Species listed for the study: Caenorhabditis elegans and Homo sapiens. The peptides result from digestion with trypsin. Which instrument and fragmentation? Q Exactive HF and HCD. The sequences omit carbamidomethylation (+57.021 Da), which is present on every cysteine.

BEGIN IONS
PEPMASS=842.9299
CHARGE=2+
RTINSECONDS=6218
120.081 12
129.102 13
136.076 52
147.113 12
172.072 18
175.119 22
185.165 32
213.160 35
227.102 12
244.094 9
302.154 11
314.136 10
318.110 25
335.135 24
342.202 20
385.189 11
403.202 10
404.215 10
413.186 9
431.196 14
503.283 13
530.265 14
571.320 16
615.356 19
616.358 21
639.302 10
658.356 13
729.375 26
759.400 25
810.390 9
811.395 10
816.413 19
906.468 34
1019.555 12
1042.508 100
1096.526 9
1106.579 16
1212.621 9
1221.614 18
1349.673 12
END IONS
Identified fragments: 147.11 -> y1, 404.22 -> y3, 503.28 -> y4, 729.38 -> y6, 816.41 -> y7, 1042.51 -> y9, 1212.62 -> y11, 213.16 -> b2, 342.20 -> b3, 530.27 -> b5, 129.10 -> y1-H2O, 185.17 -> a2, 302.15 -> internal MGI, 314.14 -> internal PES, 318.11 -> internal EMG, 431.20 -> internal EMGI, 639.30 -> internal PESPEV
Top hit: LVEMGIPESPEVQEK
Probability: 99%
Mods: none
Elemental formula: C73H121N17O26S
Monoisotopic mass: 1683.8389 Da
Error: +3.7 ppm
Matched intensity: 49%
Bond coverage: 10 of 14
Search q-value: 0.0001
Source protein: Spectrin alpha chain (spc-1, Q21408)
Protein's organism: Caenorhabditis elegans
Observed mass: 1683.845 Da
Order taken from the database: L1-V2, P7-E8, P10-E11, Q13-E14